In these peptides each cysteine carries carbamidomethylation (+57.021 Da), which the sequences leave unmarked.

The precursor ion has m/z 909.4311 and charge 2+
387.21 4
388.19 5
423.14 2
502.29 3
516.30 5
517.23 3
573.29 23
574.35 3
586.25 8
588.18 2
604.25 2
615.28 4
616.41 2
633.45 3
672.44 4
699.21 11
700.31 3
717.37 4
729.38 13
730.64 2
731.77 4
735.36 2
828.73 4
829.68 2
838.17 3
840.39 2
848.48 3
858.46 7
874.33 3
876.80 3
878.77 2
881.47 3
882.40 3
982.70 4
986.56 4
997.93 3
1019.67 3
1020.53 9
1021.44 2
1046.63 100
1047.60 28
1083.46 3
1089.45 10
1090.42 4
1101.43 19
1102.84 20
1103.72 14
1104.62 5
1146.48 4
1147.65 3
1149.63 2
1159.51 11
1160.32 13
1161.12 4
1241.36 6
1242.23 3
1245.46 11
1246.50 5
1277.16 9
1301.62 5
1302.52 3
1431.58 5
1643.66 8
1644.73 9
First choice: (+27.99)-DPFESIDQEGVGELVR (90%)
Chemical formula: C78H120N20O30 | Mass error: -0.2 ppm | Order not shown by the fragments: D1-F3, L14-V15
Peak identities:
y3: 387.21
b3: 388.19
y4: 516.30
y5: 573.29
y5 isotope: 574.35
b5-H2O: 586.25
b5: 604.25
y6: 672.44
b6-H2O: 699.21
b6-H2O isotope: 700.31
b6: 717.37
y7: 729.38
y8-H2O: 840.39
y8: 858.46
y9: 986.56
y10-H2O: 1083.46
b9: 1089.45
b9 isotope: 1090.42
y10: 1101.43
b10: 1146.48
b10 isotope: 1147.65
b11: 1245.46
b11 isotope: 1246.50
y12: 1301.62
b12: 1302.52
b13: 1431.58
b15: 1643.66
b15 isotope: 1644.73

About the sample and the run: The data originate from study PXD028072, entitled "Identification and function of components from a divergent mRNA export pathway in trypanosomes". Origin (species): Trypanosoma cruzi Dm28c. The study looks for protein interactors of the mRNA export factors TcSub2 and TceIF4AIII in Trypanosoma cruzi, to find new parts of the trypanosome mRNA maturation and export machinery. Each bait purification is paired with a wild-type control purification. Recorded for this sample: strain: Dm28c; treatment: pull-down bait TcSub2. Proteins were cut into peptides with trypsin. Acquisition instrument: LTQ Orbitrap XL ETD. Fragment m/z values are accurate only to about 0.5.